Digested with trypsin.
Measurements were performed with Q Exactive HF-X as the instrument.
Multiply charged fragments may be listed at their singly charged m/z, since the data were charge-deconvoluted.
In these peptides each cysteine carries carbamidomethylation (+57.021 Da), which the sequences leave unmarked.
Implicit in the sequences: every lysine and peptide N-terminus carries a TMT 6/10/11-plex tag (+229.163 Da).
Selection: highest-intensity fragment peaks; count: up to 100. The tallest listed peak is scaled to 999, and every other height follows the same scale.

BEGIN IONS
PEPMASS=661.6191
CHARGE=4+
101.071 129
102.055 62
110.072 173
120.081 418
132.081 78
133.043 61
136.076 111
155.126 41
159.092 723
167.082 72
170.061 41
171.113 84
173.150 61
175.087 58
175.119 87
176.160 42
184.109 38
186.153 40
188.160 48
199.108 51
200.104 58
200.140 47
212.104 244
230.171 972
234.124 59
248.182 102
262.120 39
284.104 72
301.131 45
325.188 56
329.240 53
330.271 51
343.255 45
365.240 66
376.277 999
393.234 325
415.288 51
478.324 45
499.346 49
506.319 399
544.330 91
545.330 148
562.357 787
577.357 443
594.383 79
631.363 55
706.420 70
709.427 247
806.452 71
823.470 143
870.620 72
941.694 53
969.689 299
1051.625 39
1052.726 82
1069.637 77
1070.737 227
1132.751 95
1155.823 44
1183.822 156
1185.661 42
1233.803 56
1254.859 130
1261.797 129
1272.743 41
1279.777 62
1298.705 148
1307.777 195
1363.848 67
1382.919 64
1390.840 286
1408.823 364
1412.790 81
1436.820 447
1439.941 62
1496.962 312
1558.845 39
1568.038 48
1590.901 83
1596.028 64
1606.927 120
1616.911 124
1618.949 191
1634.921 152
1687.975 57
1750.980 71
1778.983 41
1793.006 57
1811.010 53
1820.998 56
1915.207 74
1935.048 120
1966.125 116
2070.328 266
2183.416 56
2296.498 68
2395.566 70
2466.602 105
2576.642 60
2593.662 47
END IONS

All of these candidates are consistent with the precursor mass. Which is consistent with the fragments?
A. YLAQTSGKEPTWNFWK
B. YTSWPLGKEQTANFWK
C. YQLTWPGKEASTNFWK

Option A, YLAQTSGKEPTWNFWK.

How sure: 0.99
Fragment ions:
376.277  y1
230.171  whole tag
562.357  y2
159.092  W immonium
1436.820  b9
577.357  b3
120.081  F immonium
506.319  b2
1408.823  a9
393.234  b1
709.427  y3
1307.777  b8
1634.921  b11
545.330  y2-NH3
823.470  y4
101.071  Q immonium
1616.911  b11-H2O
1935.048  b13
1606.927  a11
136.076  Y immonium
544.330  internal-GKE
171.113  internal-PT-CO
1750.980  y10
365.240  a1
1279.777  a8
102.055  E immonium
234.124  internal-NF-CO
200.104  internal-AQ
1793.006  a12
1820.998  b12
631.363  internal-SGKE
415.288  internal-GK
199.108  internal-PT
301.131  internal-WN
478.324  a2
262.120  internal-NF